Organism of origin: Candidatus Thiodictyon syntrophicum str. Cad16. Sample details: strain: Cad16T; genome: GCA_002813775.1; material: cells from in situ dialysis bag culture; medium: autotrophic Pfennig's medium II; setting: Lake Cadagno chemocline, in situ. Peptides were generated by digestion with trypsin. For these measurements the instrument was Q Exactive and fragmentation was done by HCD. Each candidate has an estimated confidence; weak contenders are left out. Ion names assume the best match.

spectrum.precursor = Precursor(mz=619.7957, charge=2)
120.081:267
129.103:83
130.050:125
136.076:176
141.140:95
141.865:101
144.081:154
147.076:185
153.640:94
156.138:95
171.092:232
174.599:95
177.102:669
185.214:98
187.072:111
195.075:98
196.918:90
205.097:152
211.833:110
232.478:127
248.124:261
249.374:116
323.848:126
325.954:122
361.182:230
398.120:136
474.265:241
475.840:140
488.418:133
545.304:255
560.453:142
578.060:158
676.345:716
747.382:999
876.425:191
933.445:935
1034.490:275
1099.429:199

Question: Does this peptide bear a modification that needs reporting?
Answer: No, none.

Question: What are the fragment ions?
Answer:
120.081  immonium F
177.102  a2
187.072  int GE
205.097  b2
361.182  y3
474.265  y4
545.304  y5
676.345  y6
747.382  y7
876.425  y8
933.445  y9
1034.490  y10

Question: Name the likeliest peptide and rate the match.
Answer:
  GFTGEAMALGER [confident]

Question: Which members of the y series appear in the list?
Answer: y3, y4, y5, y6, y7, y8, y9 and y10.